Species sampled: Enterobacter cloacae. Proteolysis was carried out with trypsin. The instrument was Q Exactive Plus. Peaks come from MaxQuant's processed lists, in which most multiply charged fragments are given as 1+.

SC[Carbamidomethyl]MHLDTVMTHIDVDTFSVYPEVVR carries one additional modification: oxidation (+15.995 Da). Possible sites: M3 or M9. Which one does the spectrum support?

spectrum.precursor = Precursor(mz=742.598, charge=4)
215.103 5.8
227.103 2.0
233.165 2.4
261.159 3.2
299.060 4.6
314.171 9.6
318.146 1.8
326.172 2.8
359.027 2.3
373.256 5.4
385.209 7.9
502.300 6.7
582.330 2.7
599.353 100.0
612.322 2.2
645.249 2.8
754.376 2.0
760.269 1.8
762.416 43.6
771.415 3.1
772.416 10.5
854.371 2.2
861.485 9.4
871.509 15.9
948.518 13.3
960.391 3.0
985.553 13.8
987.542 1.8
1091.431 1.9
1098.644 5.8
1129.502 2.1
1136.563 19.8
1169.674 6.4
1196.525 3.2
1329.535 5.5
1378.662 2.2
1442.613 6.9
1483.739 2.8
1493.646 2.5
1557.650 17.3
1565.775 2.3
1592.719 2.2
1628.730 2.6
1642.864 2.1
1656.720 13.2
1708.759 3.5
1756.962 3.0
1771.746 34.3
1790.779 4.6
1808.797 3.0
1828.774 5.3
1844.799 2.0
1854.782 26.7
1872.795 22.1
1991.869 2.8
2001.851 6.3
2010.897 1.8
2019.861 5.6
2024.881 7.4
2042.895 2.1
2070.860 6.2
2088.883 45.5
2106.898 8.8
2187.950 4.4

The site is M3, and the peptide is written SC[Carbamidomethyl]M[Oxidation]HLDTVMTHIDVDTFSVYPEVVR. Compatible with b5 at 645.249, b6 at 760.269 and b8 at 960.391: M3. Not compatible: M9.

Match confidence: confident, 99%
Fragment ions: y5 (599.35), b18-H2O (2088.88), y6 (762.42), b15 (1771.75), b16-H2O (1854.78), b16 (1872.80), b13 (1557.65), y8 (948.52), b14 (1656.72), y7 (861.49), b18 (2106.90), b12 (1442.61), y4 (502.30), b17-H2O (2001.85), int. DV (215.10), b17 (2019.86), b11 (1329.54), y3 (373.26), b19-H2O (2187.95), b8 (960.39), b16-CH4SO (1808.80), a17 (1991.87), b5 (645.25), int. PEV (326.17), y5-NH3 (582.33), a14 (1628.73), b13-CH4SO (1493.65), b14-CH4SO (1592.72), b18-CH4SO (2042.90), a16 (1844.80), int. PE (227.10), y13-H2O++ (754.38), b9 (1091.43), b6 (760.27)